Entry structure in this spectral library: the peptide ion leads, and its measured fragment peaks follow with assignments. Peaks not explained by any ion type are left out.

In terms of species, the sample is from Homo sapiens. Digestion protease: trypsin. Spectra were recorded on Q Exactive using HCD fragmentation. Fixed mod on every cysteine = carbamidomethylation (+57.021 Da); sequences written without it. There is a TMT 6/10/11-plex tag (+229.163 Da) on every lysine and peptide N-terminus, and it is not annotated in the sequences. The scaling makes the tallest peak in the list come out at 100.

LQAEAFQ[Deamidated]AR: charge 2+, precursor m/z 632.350
120.081 27 F immonium
158.093 16 y1-NH3
175.119 56 y1
200.103 3 int. QA
201.087 7 int. AE
229.129 12 y2-NH3
230.170 100 cleaved tag
246.156 75 y2
272.124 3 int. AEA
277.118 3 int. FQ[Deamidated]
315.260 24 a1
329.145 7 int. QAE
343.254 31 b1
348.155 7 int. EAF
375.199 3 y3
443.317 5 a2
471.313 37 b2
514.356 6 a3
542.349 17 b3
593.305 24 y5
643.399 11 a4
671.393 51 b4
714.437 3 a5
722.350 3 y6
742.430 50 b5
793.384 12 y7
861.506 12 a6
889.497 27 b6
903.431 5 y8-H2O
904.417 9 y8-NH3
921.443 21 y8
990.550 3 a7
1018.542 21 b7
How sure: near certain

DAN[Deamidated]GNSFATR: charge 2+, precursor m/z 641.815
120.081 27 F immonium
158.092 19 y1-NH3
175.119 44 y1
230.170 100 cleaved tag
259.140 16 y2-NH3
276.167 6 y2
345.197 30 b1
347.204 7 y3
416.234 8 b2
494.277 5 y4
531.263 47 b3
581.303 8 y5
588.281 8 b4
632.808 18 prec-H2O 2+
702.323 29 b5
752.366 78 y7
761.367 5 a6
771.346 18 b6-H2O
789.358 49 b6
867.392 6 y8
908.430 7 a7
936.428 8 b7
938.431 47 y9
1007.460 8 b8
How sure: near certain

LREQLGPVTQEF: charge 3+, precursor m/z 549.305
120.081 80 F immonium
155.081 6 int. GP
166.086 53 y1
230.113 8 int. TQ
230.170 30 cleaved tag
277.118 28 y2-H2O
314.703 5 b3 2+
378.732 15 b4 2+
435.275 8 b5 2+
463.784 100 b6 2+
512.311 70 b7 2+
561.845 47 b8 2+
603.364 51 b9-H2O 2+
612.371 12 b9 2+
667.392 6 b10-H2O 2+
676.400 11 b10 2+
739.429 13 b4-NH3
852.512 6 b5-NH3
869.538 5 b5
909.536 12 b6-NH3
926.562 24 b6
1205.715 7 b9-H2O
How sure: very likely

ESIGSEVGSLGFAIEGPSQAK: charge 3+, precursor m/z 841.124
120.081 34 F immonium
155.081 5 int. GP
157.097 5 int. VG
157.134 6 int. AI-CO
177.103 7 int. GF-CO
185.129 5 int. AI
201.124 6 int. SI
205.098 10 int. GF
230.170 52 cleaved tag
276.134 7 int. GFA
359.213 11 b1
376.276 60 y1
380.232 8 y5 2+
446.245 13 b2
447.313 64 y2
558.346 9 y3-NH3
559.329 18 b3
575.372 22 y3
616.351 19 b4
662.405 20 y4
685.371 9 b5-H2O
703.384 20 b5
759.457 63 y5
804.432 10 a6
814.411 8 b6-H2O
816.479 100 y6
832.426 100 b6
903.502 7 a7
927.510 12 y7-H2O
931.495 41 b7
945.521 42 y7
988.516 24 b8
1047.550 8 a9
1057.537 55 b9-H2O
1058.613 11 y8
1075.548 39 b9
1129.643 10 y9
1170.618 7 b10-H2O
1188.634 14 b10
1245.655 37 b11
1333.729 5 y11
1364.730 5 a12
1392.719 11 b12
1463.762 14 b13
How sure: near certain

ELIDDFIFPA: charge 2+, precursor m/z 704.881
120.081 43 F immonium
187.108 71 y2
230.170 62 cleaved tag
263.103 4 int. DF
334.176 4 y3
359.213 18 b1
472.297 18 b2
672.415 4 a4
700.409 9 b4
815.433 100 b5
934.508 10 a6
962.501 41 b6
1075.589 6 b7
How sure: near certain

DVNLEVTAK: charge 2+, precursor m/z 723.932
230.170 97 cleaved tag
345.197 100 b1
376.275 60 y1
416.270 28 a2
444.266 30 b2
447.313 36 y2
456.247 3 int. VNLE
530.312 12 a3
530.349 4 y3-H2O
541.285 3 b3-NH3
548.361 55 y3
558.309 63 b3
643.399 25 a4
647.429 35 y4
671.393 37 b4
714.927 11 prec-H2O 2+
715.420 18 prec-NH3 2+
758.459 8 y5-H2O
772.441 12 a5
776.472 30 y5
783.409 3 b5-NH3
800.435 78 b5
889.558 18 y6
899.503 29 b6
982.544 3 b7-H2O
983.531 3 b7-NH3
986.573 4 y7-NH3
1000.551 14 b7
1003.598 21 y7
1053.583 3 b8-H2O
1071.589 7 b8
1084.658 3 y8-H2O
1102.670 15 y8
How sure: near certain